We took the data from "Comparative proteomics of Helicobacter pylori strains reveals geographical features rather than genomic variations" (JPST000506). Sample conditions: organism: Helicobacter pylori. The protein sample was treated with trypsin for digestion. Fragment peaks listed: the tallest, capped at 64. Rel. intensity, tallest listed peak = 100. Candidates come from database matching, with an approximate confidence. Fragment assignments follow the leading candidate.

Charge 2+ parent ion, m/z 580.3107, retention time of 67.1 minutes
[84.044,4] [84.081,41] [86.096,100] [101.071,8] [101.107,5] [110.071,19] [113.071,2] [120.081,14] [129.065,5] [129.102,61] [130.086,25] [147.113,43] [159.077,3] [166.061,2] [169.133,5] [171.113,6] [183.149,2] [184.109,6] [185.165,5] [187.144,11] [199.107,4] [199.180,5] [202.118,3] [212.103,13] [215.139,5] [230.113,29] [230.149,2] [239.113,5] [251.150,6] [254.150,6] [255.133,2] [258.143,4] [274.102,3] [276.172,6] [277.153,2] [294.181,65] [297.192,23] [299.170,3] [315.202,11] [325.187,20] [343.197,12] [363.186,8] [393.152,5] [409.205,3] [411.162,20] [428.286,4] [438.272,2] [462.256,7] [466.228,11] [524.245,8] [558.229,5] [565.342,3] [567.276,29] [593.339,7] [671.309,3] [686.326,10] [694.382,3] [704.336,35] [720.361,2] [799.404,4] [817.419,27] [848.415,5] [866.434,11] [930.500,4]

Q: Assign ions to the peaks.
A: 84.081 immonium K-NH3, 86.096 immonium L/I, 101.071 a2, 101.107 immonium K, 110.071 immonium H, 120.081 immonium F, 129.065 b2, 129.102 y1-H2O, 130.086 y1-NH3, 147.113 y1, 159.077 GT internal, 187.144 TI-CO internal, 202.118 a3, 212.103 b3-H2O, 215.139 TI internal, 230.113 b3, 239.113 HT internal, 251.150 IH internal, 274.102 TGD internal, 276.172 y2-H2O, 277.153 y2-NH3, 294.181 y2, 315.202 a4, 325.187 b4-H2O, 343.197 b4, 409.205 y3, 411.162 HTGD internal, 438.272 b5-H2O, 466.228 y4, 565.342 a6, 567.276 y5, 593.339 b6, 686.326 y6-H2O, 694.382 b7, 704.336 y6, 799.404 y7-H2O, 817.419 y7, 866.434 b9, 930.500 y8

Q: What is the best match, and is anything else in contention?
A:
1. AGTIIHTGDFK: 0.99

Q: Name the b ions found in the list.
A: b2, b3, b4, b6, b7 and b9.

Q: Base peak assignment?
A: m/z: 86.096 | Ion: immonium L/I | Description: the immonium ion of leucine or isoleucine

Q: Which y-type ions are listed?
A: y1, y2, y3, y4, y5, y6, y7 and y8.